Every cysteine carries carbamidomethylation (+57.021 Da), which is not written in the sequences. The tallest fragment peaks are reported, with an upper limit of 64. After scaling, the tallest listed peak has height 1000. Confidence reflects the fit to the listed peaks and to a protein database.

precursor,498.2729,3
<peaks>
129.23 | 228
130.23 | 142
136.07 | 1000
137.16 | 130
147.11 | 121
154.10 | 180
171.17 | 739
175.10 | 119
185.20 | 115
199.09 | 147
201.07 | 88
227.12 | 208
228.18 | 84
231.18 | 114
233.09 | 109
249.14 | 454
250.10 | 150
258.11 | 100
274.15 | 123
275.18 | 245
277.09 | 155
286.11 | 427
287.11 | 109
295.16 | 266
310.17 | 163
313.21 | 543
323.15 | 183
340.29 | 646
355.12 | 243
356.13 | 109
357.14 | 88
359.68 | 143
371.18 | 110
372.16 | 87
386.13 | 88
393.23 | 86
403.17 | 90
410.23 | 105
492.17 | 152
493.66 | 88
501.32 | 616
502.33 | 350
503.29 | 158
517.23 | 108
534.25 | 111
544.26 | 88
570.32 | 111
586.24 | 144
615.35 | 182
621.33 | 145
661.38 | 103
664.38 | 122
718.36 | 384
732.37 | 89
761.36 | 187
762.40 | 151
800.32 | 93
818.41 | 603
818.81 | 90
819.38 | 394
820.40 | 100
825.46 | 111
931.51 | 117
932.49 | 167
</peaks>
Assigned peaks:
imm. Y 136.07
y_4+ 501.32
y_7+ 818.41
a_2+ 249.14
y_2+ 275.18
y_6+ 761.36
b_2+ 277.09
y_5+ 664.38
y_1+ 147.11
y_8+ 931.51
a_5+ 534.25
y_2-NH3+ 258.11
b_7+ 732.37
b_5-H2O+ 544.26
Best candidate: YLDGLIGPYPEKK (0.99)
Molecular formula: C71H109N15O20
Mass error: -0.3 ppm
Protein: Peptidase S9, prolyl oligopeptidase active site region (Tery_1371, Q115Z2)
Position in protein: 534-546
Neutral mass: 1491.797 Da
Residues whose order the peaks leave open: Y1-L2, D3-L5, P10-E11

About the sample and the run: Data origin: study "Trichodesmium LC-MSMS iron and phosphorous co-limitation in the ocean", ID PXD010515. Organism(s): Trichodesmium erythraeum IMS101. Protein cleavage by trypsin. Data acquired on Orbitrap Fusion. Expect fragment mass errors of up to 0.5 m/z.